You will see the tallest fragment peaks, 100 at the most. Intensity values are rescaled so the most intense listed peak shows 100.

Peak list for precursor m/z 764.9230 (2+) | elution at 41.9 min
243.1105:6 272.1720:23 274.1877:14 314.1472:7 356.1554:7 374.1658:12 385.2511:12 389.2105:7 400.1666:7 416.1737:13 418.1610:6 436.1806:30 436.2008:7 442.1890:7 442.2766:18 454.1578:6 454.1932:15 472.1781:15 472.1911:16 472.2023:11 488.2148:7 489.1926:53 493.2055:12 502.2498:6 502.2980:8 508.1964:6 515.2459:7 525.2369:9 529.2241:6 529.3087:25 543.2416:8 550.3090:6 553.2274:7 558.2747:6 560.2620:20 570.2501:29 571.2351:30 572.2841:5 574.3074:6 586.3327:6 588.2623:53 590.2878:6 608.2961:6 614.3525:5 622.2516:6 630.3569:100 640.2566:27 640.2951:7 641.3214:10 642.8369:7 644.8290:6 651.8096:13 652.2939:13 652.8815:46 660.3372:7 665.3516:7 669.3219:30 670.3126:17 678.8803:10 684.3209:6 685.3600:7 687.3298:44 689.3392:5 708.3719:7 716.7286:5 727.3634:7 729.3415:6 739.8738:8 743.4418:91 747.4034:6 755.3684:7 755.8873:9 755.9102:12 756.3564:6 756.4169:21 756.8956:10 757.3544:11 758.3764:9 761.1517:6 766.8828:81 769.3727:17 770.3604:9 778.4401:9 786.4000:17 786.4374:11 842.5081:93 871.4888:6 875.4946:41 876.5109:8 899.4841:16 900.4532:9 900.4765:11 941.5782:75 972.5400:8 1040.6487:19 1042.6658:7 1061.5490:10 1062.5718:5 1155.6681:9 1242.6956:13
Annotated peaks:
  272.1720 y(2)
  356.1554 b(4)-H2O
  374.1658 b(4)
  385.2511 y(3)
  442.2766 y(4)
  489.1926 b(5)
  529.3087 y(5)
  570.2501 b(6)-H2O
  571.2351 b(6)-NH3
  588.2623 b(6)
  630.3569 y(6)
  669.3219 b(7)-H2O
  678.8803 y(13) 2+
  687.3298 b(7)
  743.4418 y(7)
  755.9102 precursor-H2O 2+
  756.4169 precursor-H2O 2+ iso1
  769.3727 b(8)-NH3
  786.4000 b(8)
  842.5081 y(8)
  871.4888 a(9)
  899.4841 b(9)
  941.5782 y(9)
  1040.6487 y(10)
  1155.6681 y(11)
  1242.6956 y(12)
Best candidate: TANSDVVVITSGIPR
Probability correct: 99%
Modifications: none | Chemical formula: C65H113N19O23 | Calculated mass: 1527.8257 Da | Explained intensity: 51% | Protein: Malate dehydrogenase (mdh, A0A412Z0P5) | Position in protein: 69-83 | Precursor neutral mass: 1527.831 Da

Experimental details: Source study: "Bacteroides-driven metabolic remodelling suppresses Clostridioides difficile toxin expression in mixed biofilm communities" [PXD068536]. The sample derives from Phocaeicola dorei CL02T00C15. Experimental condition: strain: CL02T00C15; medium: SAB+ broth. Digest: trypsin. Instrument for these spectra: timsTOF Pro.